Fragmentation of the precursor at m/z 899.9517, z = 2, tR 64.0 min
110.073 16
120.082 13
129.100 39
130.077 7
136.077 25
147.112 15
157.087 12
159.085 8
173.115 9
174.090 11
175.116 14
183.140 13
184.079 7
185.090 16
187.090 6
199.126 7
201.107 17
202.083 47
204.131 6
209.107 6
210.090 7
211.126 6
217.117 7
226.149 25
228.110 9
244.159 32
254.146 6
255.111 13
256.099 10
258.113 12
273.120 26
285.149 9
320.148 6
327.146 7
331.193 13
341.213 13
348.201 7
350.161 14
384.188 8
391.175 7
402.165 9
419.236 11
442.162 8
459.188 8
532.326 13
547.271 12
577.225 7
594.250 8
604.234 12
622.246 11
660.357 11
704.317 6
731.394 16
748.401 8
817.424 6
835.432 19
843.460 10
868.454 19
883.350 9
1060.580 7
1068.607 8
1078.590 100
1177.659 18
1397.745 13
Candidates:
1) NSAEGYVPIHALSESPK 0.99
Elemental formula: C79H123N21O27
Calculated mass: 1797.8897 Da
Intensity explained: 48%
Protein: RRM domain-containing protein (KY290_018195, A0ABQ7VDH4)
Position in protein: 244-260
Protein's organism: Solanum tuberosum
Precursor neutral mass: 1797.889 Da
Peak assignments:
- 110.073: immonium H
- 136.077: immonium Y
- 147.112: y1
- 174.090: a2
- 202.083: b2
- 255.111: b3-H2O
- 273.120: b3
- 348.201: internal PIH
- 402.165: b4
- 442.162: b5-NH3
- 459.188: b5
- 532.326: internal PIHAL
- 547.271: y5
- 594.250: a6
- 604.234: b6-H2O
- 622.246: b6
- 660.357: y6
- 731.394: y7
- 868.454: y8
- 1060.580: y10-H2O
- 1078.590: y10
- 1177.659: y11
- 1397.745: y13

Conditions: Sample origin: Solanum tuberosum. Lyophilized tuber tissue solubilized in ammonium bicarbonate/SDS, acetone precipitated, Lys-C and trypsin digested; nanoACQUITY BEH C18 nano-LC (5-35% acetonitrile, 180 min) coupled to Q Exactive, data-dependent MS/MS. Recorded for this sample: material: tuber tissue. The enzyme used for digestion was trypsin. Instrument used: Q Exactive.